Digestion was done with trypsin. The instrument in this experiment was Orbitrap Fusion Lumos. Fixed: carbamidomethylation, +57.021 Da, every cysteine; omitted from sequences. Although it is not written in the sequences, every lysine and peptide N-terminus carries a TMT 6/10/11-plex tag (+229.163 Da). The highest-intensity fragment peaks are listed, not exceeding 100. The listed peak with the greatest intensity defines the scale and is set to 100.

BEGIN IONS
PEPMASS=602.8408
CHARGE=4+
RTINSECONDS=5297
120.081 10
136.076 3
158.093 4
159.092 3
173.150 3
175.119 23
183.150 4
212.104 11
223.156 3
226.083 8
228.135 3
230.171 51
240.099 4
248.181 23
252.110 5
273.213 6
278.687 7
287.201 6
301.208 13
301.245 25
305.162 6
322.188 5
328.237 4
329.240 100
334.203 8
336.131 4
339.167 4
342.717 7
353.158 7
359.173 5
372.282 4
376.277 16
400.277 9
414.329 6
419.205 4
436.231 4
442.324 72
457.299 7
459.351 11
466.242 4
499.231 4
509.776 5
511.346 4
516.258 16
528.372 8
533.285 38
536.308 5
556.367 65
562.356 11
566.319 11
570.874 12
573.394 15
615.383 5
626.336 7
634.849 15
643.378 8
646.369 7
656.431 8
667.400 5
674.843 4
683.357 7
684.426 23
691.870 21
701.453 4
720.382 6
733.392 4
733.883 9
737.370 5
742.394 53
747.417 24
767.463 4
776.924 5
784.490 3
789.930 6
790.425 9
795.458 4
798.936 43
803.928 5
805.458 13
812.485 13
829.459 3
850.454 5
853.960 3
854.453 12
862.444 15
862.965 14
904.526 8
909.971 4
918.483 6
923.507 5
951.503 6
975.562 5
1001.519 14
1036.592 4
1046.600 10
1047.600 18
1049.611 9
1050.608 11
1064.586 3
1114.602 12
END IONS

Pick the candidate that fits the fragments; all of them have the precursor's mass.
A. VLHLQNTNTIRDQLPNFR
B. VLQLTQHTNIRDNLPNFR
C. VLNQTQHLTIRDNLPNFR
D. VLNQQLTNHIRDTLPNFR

Answer: D

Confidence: 0.99
Annotation: F immonium at 120.081; y1-NH3 at 158.093; y1 at 175.119; PN internal at 212.104; LN internal at 228.135; whole tag at 230.171; NH internal at 252.110; a1 at 301.245; y2-NH3 at 305.162; y2 at 322.188; b1 at 329.240; TNH internal at 353.158; PNF internal at 359.173; a2 at 414.329; y3-NH3 at 419.205; y3 at 436.231; b2 at 442.324; LTNH internal at 466.242; y8²⁺ at 509.776; y4-NH3 at 516.258; a3 at 528.372; y4 at 533.285; b3 at 556.367; y9²⁺ at 566.319; y10-NH3²⁺ at 626.336; y10²⁺ at 634.849; y5 at 646.369; a4 at 656.431; b4-NH3 at 667.400; y11-NH3²⁺ at 683.357; b4 at 684.426; y11²⁺ at 691.870; y12-H2O²⁺ at 733.392; y12-NH3²⁺ at 733.883; y12²⁺ at 742.394; y6 at 747.417; a5 at 784.490; y13-H2O²⁺ at 789.930; y13-NH3²⁺ at 790.425; b5-NH3 at 795.458; y13²⁺ at 798.936; b5 at 812.485; y14-H2O²⁺ at 853.960; y14-NH3²⁺ at 854.453; y7 at 862.444; y14²⁺ at 862.965; y15-NH3²⁺ at 918.483; y8-NH3 at 1001.519; y9-NH3 at 1114.602